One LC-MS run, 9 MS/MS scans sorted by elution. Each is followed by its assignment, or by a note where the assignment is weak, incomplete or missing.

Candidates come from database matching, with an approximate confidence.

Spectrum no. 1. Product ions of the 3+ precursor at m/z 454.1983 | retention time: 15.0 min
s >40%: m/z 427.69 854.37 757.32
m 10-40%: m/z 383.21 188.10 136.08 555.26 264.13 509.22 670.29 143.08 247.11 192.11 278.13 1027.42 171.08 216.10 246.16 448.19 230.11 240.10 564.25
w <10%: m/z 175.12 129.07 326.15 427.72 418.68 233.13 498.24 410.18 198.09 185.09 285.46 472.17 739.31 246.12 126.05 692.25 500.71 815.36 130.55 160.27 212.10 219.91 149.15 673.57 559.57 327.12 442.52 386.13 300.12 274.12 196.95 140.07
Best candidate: NTQYPSN[Deamidated]GDHAR
Probability: 99%
Calculated monoisotopic mass: 1359.5804 Da; Neutral mass: 1359.573 Da
Matched peaks: 175.12 -> y1+, 246.16 -> y2+, 383.21 -> y3+, 192.11 -> y3++, 498.24 -> y4+, 555.26 -> y5+, 278.13 -> y5++, 670.29 -> y6+, 757.32 -> y7+, 854.37 -> y8+, 427.69 -> y8++, 509.22 -> y9++, 216.10 -> b2+, 739.31 -> y7-H2O+, 418.68 -> y8-H2O++, 500.71 -> y9-NH3++, 564.25 -> y10-H2O++, 198.09 -> b2-H2O+, 326.15 -> b3-H2O+, 188.10 -> a2+, 448.19 -> precursor-H2O+++, 185.09 -> internal PS, 212.10 -> internal TQ-H2O, 230.11 -> internal TQ, 300.12 -> internal PSN[Deamidated], 472.17 -> internal PSN[Deamidated]GD, 136.08 -> imm(Y)

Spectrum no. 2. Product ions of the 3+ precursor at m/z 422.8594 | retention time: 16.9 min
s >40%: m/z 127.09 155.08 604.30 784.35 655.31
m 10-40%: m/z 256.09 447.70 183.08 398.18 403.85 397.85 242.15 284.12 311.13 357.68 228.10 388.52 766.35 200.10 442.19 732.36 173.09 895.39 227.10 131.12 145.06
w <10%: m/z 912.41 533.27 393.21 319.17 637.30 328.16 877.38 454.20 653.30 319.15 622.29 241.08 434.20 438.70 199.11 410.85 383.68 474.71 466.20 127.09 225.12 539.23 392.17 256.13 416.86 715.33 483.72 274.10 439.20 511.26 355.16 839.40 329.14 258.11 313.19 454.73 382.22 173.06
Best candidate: GPEAQEGRPAES[Dehydrated]G
Probability: 55%
Lower-ranked matches: GPEAQEGRPAE[Dehydrated]SG (confidence 30%)
The peaks do not settle the modification site.
Neutral mass: 1265.556 Da
Matched peaks, taking the likeliest candidate: 145.06 -> y2+, 274.10 -> y3+, 442.19 -> y5+, 655.31 -> y7+, 328.16 -> y7++, 784.35 -> y8+, 912.41 -> y9+, 403.85 -> y12+++, 155.08 -> b2+, 284.12 -> b3+, 355.16 -> b4+, 256.09 -> y3-H2O+, 637.30 -> y7-H2O+, 319.15 -> y7-H2O++, 766.35 -> y8-H2O+, 383.68 -> y8-H2O++, 895.39 -> y9-NH3+, 447.70 -> y9-H2O++, 483.72 -> y10-NH3++, 466.20 -> b5-NH3+, 127.09 -> a2+, 256.13 -> a3+, 416.86 -> precursor-H2O+++, 199.11 -> internal PE-CO, 200.10 -> internal AQ, 227.10 -> internal PE, 258.11 -> internal QE, 311.13 -> internal EAQ-H2O, 329.14 -> internal EAQ, 382.22 -> internal GRPA

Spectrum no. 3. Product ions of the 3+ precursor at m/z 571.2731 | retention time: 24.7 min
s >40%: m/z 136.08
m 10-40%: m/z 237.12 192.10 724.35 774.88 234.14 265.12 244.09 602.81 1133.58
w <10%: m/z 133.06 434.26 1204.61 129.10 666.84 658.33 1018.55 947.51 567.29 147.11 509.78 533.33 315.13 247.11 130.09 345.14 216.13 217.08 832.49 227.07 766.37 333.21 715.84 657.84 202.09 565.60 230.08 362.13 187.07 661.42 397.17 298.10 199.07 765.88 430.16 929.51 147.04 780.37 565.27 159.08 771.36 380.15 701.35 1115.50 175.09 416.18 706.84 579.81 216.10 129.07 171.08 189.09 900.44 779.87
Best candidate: YTDQADAS[Formyl]GNKVTVSK
Probability: 90%
Calculated monoisotopic mass: 1710.8061 Da; Neutral mass: 1710.797 Da
Matched peaks: 147.11 -> y1+, 234.14 -> y2+, 333.21 -> y3+, 434.26 -> y4+, 533.33 -> y5+, 661.42 -> y6+, 832.49 -> y8+, 947.51 -> y9+, 1018.55 -> y10+, 509.78 -> y10++, 1133.58 -> y11+, 567.29 -> y11++, 1204.61 -> y12+, 602.81 -> y12++, 666.84 -> y13++, 724.35 -> y14++, 774.88 -> y15++, 265.12 -> b2+, 380.15 -> b3+, 129.10 -> y1-H2O+, 130.09 -> y1-NH3+, 216.13 -> y2-H2O+, 929.51 -> y9-H2O+, 657.84 -> y13-H2O++, 658.33 -> y13-NH3++, 715.84 -> y14-NH3++, 765.88 -> y15-H2O++, 766.37 -> y15-NH3++, 247.11 -> b2-H2O+, 362.13 -> b3-H2O+, 237.12 -> a2+, 565.27 -> precursor-H2O+++, 565.60 -> precursor-NH3+++, 159.08 -> internal AD-CO, 187.07 -> internal AD, 189.09 -> internal TD-CO, 199.07 -> internal TD-H2O, 216.10 -> internal DQ-CO, 217.08 -> internal TD, 244.09 -> internal DQ, 315.13 -> internal DQA, 345.14 -> internal TDQ, 416.18 -> internal TDQA, 430.16 -> internal DQAD, 136.08 -> imm(Y)

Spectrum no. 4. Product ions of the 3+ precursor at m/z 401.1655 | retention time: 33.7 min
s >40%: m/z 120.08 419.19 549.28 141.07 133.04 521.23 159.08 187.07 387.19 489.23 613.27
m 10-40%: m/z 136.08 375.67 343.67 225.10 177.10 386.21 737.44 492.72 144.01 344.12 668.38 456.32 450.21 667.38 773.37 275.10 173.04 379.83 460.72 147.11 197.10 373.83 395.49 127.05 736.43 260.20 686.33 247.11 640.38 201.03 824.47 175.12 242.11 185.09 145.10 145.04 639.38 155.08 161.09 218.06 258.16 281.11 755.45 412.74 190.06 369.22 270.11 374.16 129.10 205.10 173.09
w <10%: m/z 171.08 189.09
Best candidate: C[Carbamidomethyl]GFSHYQM[Oxidation]R
Probability: 99%
Calculated monoisotopic mass: 1200.4804 Da; Neutral mass: 1200.475 Da
Matched peaks: 175.12 -> y1+, 450.21 -> y3+, 613.27 -> y4+, 375.67 -> y5++, 419.19 -> y6++, 492.72 -> y7++, 521.23 -> y8++, 218.06 -> b2+, 258.16 -> y2-CH4SO+, 386.21 -> y3-CH4SO+, 549.28 -> y4-CH4SO+, 686.33 -> y5-CH4SO+, 343.67 -> y5-CH4SO++, 773.37 -> y6-CH4SO+, 387.19 -> y6-CH4SO++, 460.72 -> y7-CH4SO++, 489.23 -> y8-CH4SO++, 133.04 -> a1+, 190.06 -> a2+, 379.83 -> precursor-CH4SO+++, 395.49 -> precursor-NH3+++, 120.08 -> imm(F), 136.08 -> imm(Y)

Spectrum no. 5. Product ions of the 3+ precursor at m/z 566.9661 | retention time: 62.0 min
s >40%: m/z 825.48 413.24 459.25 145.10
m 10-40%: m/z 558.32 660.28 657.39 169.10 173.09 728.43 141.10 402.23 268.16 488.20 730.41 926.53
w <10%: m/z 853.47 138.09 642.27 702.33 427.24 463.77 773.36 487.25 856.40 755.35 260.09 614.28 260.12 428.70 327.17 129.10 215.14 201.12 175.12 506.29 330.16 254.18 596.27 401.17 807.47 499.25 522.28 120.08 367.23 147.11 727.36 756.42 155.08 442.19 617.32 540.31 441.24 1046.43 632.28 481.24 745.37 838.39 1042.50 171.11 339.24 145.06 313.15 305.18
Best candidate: TASGS[Formyl]IDITPAVVGPGTK
Probability: 60%
Lower-ranked matches: TAS[Formyl]GSIDITPAVVGPGTK (confidence 5%)
The peaks do not settle the modification site.
Neutral mass: 1697.876 Da
Matched peaks, taking the likeliest candidate: 147.11 -> y1+, 305.18 -> y3+, 402.23 -> y4+, 459.25 -> y5+, 558.32 -> y6+, 657.39 -> y7+, 728.43 -> y8+, 825.48 -> y9+, 413.24 -> y9++, 926.53 -> y10+, 463.77 -> y10++, 173.09 -> b2+, 260.12 -> b3+, 660.28 -> b7+, 773.36 -> b8+, 1042.50 -> b11+, 129.10 -> y1-H2O+, 441.24 -> y5-H2O+, 540.31 -> y6-H2O+, 807.47 -> y9-H2O+, 155.08 -> b2-H2O+, 642.27 -> b7-H2O+, 755.35 -> b8-H2O+, 856.40 -> b9-H2O+, 145.10 -> a2+, 632.28 -> a7+, 745.37 -> a8+, 141.10 -> internal PA-CO, 145.06 -> internal SG, 169.10 -> internal PA, 171.11 -> internal AV, 215.14 -> internal IT, 260.09 -> internal SGS[Formyl], 268.16 -> internal PAV, 313.15 -> internal GPGT, 330.16 -> internal DIT, 367.23 -> internal PAVV, 401.17 -> internal GS[Formyl]ID

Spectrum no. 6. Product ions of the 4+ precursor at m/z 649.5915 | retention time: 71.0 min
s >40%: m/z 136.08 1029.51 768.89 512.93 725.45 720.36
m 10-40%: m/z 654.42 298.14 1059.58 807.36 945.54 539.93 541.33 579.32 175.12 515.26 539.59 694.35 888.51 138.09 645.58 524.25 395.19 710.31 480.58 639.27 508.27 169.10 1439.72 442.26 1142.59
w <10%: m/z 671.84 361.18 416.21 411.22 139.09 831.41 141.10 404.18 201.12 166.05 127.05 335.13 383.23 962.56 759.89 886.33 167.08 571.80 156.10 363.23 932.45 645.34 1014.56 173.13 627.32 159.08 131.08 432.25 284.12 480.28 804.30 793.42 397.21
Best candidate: K[Lactyl]QIVLAYGNPPAEIPTHDFGSLR
Probability: 45%
Neutral mass: 2594.337 Da
Matched peaks: 175.12 -> y1+, 432.25 -> y4+, 579.32 -> y5+, 694.35 -> y6+, 831.41 -> y7+, 416.21 -> y7++, 932.45 -> y8+, 1029.51 -> y9+, 515.26 -> y9++, 1142.59 -> y10+, 571.80 -> y10++, 671.84 -> y12++, 1439.72 -> y13+, 720.36 -> y13++, 480.58 -> y13+++, 768.89 -> y14++, 512.93 -> y14+++, 442.26 -> b3+, 541.33 -> b4+, 654.42 -> b5+, 725.45 -> b6+, 363.23 -> b6++, 888.51 -> b7+, 945.54 -> b8+, 1059.58 -> b9+, 627.32 -> y11-H2O++, 759.89 -> y14-H2O++, 173.13 -> a1+, 645.34 -> precursor-NH3++++, 141.10 -> internal PA-CO, 169.10 -> internal PA, 201.12 -> internal SL, 298.14 -> internal PAE, 335.13 -> internal YGN, 395.19 -> internal PPAE, 411.22 -> internal PAEI, 508.27 -> internal PPAEI, 136.08 -> imm(Y), 645.58 -> precursor-NH3++++ M+1

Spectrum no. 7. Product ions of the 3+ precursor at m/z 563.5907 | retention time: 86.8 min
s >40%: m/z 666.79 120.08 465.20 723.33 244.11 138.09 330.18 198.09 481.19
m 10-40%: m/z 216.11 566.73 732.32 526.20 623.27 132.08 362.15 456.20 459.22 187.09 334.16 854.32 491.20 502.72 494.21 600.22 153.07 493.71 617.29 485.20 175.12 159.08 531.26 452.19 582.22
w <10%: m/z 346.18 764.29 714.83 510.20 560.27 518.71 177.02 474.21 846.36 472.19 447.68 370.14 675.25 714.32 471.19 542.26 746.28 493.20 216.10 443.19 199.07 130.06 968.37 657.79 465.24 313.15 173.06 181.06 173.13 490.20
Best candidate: GWLSLFSESENAGNR, carrying a sodium ion in place of a proton (+21.982 Da) at an undetermined site
Probability: 90%
Neutral mass: 1687.750 Da
Matched peaks: 175.12 -> y1+, 346.18 -> y3+, 531.26 -> y5+, 493.20 -> y9++, 566.73 -> y10++, 623.27 -> y11++, 666.79 -> y12++, 723.33 -> y13++, 244.11 -> b2+, 968.37 -> y9-NH3+, 657.79 -> y12-H2O++, 714.83 -> y13-NH3++, 216.11 -> a2+, 120.08 -> imm(F)

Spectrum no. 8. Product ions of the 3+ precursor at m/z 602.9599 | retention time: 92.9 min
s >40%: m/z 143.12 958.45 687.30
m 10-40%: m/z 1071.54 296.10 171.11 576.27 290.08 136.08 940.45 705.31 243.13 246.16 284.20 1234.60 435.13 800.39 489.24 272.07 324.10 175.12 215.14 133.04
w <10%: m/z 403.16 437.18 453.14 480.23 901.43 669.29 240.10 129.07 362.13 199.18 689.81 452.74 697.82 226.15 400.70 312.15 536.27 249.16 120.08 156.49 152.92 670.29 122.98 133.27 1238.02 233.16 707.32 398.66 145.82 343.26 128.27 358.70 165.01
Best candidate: GIIEC[Carbamidomethyl]YLGTIE[Dehydrated]SGGEAR
Probability: 90%
Calculated monoisotopic mass: 1805.8618 Da; Neutral mass: 1805.858 Da
Matched peaks: 175.12 -> y1+, 246.16 -> y2+, 489.24 -> y5+, 576.27 -> y6+, 687.30 -> y7+, 800.39 -> y8+, 400.70 -> y8++, 901.43 -> y9+, 958.45 -> y10+, 1071.54 -> y11+, 536.27 -> y11++, 1234.60 -> y12+, 697.82 -> y13++, 171.11 -> b2+, 284.20 -> b3+, 669.29 -> y7-H2O+, 940.45 -> y10-H2O+, 143.12 -> a2+, 215.14 -> internal TI, 243.13 -> internal IE, 272.07 -> internal EC[Carbamidomethyl]-H2O, 290.08 -> internal EC[Carbamidomethyl], 296.10 -> internal C[Carbamidomethyl]Y-CO, 312.15 -> internal IE[Dehydrated]S, 324.10 -> internal C[Carbamidomethyl]Y, 403.16 -> internal IEC[Carbamidomethyl], 435.13 -> internal EC[Carbamidomethyl]Y-H2O, 437.18 -> internal C[Carbamidomethyl]YL, 453.14 -> internal EC[Carbamidomethyl]Y, 133.04 -> imm(C(cam)), 136.08 -> imm(Y)

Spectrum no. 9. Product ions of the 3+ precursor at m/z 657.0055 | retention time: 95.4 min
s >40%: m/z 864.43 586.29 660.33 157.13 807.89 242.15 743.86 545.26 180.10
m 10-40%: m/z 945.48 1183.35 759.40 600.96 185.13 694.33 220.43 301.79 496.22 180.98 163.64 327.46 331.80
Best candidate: IQLQVTDPDRNVDTAQR
Probability: 90%
Calculated monoisotopic mass: 1968.0025 Da; Neutral mass: 1967.995 Da
Matched peaks: 586.29 -> y10++, 694.33 -> y12++, 743.86 -> y13++, 807.89 -> y14++, 864.43 -> y15++, 242.15 -> b2+

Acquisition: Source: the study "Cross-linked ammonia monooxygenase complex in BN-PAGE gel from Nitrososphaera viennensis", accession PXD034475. The material is from Nitrososphaera viennensis EN76. Recorded for this sample: strain: EN76; material: membrane protein complex (ammonia monooxygenase band); treatment: DSSO cross-linking; medium: freshwater medium with ammonium chloride and pyruvate, continuous culture; extract: DDM membrane extract, BN-PAGE band 7. Cleavage enzyme: trypsin. Data were collected with HCD fragmentation on Q Exactive HF.